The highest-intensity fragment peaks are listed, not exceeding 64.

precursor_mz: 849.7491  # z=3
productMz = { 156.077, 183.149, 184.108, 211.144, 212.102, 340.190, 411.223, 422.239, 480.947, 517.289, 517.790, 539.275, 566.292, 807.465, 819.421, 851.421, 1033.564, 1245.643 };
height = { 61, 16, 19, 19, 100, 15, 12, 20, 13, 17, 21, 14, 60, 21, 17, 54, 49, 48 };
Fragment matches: 212.102 (internal PN), 156.077 (y1), 566.292 (y5), 1033.564 (y9), 1245.643 (y11), 517.790 (y9^2+ isotope), 807.465 (y7), 422.239 (internal PNPI), 211.144 (internal PI), 184.108 (internal PN-CO), 517.289 (y9^2+), 183.149 (internal PI-CO), 411.223 (internal PELA)
Proposed sequence: MAPNPIVFAC[+57.0215]SNPDPEIKPELAH (prob. 60%)
Observed mass: 2546.225 Da

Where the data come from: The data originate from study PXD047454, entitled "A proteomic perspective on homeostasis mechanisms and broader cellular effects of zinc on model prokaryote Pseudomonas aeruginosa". Derived from Pseudomonas aeruginosa PAO1. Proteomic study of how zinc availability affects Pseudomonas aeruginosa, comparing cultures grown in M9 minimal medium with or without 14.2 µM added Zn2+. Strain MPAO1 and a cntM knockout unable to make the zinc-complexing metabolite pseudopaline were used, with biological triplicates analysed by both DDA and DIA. The sample: material: cells; medium: M9 minimal medium; time: 16 h (mid-log phase). Protease used: trypsin. MS instrument: Q Exactive.